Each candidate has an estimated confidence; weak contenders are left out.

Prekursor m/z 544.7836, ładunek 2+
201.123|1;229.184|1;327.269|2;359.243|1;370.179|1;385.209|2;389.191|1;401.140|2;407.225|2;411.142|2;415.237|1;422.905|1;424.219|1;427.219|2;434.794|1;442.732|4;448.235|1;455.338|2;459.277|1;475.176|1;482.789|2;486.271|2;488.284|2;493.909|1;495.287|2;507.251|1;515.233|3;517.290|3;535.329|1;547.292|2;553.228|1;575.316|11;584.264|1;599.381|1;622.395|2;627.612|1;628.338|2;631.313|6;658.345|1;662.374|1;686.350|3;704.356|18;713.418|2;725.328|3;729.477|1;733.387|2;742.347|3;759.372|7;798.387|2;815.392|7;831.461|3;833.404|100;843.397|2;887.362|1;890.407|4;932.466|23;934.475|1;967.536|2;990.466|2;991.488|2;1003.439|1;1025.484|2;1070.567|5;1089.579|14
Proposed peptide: [Carbamidomethyl]-VVEESELAR
Certainty: about even, 40%
Could also be: none
Assignments: 359.243 = y3 | 385.209 = b3 | 488.284 = y4 | 575.316 = y5 | 686.350 = y6-H2O | 704.356 = y6 | 815.392 = y7-H2O | 833.404 = y7 | 843.397 = b7 | 932.466 = y8

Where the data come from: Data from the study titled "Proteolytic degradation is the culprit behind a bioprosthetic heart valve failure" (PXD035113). The origin of the sample is Homo sapiens. For digestion, trypsin was used. MS instrument: maXis.